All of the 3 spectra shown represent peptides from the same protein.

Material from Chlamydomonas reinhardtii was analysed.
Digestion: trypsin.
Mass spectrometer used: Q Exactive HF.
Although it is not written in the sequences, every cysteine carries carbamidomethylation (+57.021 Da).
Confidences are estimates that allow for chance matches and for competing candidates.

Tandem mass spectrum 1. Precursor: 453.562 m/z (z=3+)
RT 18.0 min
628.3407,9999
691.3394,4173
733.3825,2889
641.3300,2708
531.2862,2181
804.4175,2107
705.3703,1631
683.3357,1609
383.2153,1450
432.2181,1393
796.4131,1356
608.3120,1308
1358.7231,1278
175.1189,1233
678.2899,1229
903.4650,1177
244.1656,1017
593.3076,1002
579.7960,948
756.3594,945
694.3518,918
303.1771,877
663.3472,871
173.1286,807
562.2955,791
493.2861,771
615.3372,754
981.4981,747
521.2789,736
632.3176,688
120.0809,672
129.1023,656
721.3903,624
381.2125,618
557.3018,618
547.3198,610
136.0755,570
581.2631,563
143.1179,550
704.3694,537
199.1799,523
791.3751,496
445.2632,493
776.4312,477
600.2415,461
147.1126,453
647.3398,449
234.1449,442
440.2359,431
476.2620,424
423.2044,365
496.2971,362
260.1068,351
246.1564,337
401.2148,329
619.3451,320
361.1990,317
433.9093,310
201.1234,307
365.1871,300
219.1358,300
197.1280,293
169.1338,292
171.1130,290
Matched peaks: 175.1189 is y1, 303.1771 is y2, 432.2181 is y3, 531.2862 is y4, 628.3407 is y5, 260.1068 is b2, 600.2415 is b6-18
Potential peptides:
- MQADATLPVEQR - very high

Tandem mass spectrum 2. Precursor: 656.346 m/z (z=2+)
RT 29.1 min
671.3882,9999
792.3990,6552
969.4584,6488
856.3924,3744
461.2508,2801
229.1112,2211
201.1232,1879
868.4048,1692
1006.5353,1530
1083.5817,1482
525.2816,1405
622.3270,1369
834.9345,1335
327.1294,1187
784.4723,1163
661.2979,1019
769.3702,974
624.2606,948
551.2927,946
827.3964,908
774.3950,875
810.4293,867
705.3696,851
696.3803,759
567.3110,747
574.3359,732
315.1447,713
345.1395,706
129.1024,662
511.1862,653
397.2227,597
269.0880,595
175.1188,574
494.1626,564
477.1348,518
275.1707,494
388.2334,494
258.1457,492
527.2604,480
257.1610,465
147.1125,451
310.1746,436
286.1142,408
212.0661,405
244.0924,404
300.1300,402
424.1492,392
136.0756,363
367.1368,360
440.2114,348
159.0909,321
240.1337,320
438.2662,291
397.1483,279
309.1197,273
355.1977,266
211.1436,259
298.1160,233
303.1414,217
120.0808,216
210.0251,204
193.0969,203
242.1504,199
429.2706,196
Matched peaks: 147.1125 is y1, 275.1707 is y2, 461.2508 is y3, 574.3359 is y4, 671.3882 is y5, 784.4723 is y6, 286.1142 is b3, 129.1024 is y1-18, 257.1610 is y2-18, 258.1457 is y2-17, 212.0661 is b2-17, 269.0880 is b3-17, 397.1483 is b4-17, 511.1862 is b5-17, 300.1300 is internal-NGQ, 397.2227 is internal-PLW, 525.2816 is internal-PLWQ, 159.0909 is imm. W
Potential peptides:
- NNGQNLPLWQK - very high

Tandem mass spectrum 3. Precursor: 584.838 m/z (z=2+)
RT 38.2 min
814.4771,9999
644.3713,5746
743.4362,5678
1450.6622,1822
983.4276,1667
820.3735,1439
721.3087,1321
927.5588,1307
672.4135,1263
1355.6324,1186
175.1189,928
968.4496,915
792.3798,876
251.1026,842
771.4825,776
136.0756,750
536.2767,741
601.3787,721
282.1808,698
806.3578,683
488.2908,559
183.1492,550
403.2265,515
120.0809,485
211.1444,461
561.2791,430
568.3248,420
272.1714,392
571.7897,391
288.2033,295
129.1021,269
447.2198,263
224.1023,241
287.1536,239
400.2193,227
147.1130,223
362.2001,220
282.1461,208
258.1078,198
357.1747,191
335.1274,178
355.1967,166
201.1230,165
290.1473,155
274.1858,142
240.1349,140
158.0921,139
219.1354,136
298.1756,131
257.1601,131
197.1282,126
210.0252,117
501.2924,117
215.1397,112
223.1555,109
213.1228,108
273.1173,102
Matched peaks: 175.1189 is y1, 274.1858 is y2, 644.3713 is y6, 743.4362 is y7, 814.4771 is y8, 927.5588 is y9, 355.1967 is b4, 158.0921 is y1-17, 257.1601 is y2-17, 224.1023 is b3-18, 183.1492 is internal-PL-28, 211.1444 is internal-PL, 258.1078 is internal-GAE, 282.1808 is internal-PLA, 298.1756 is internal-SPL, 357.1747 is internal-VGAE
Potential peptides:
- GSPLAVGAEIVR - very high

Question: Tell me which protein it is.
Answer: Mitochondrial substrate carrier protein (CHLRE_16g672650v5, A0A2K3CVN0).

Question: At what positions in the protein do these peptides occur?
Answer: GSPLAVGAEIVR (23-34), NNGQNLPLWQK (74-84), MQADATLPVEQR (109-120).

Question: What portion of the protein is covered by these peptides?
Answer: 35 of its 275 residues (13%).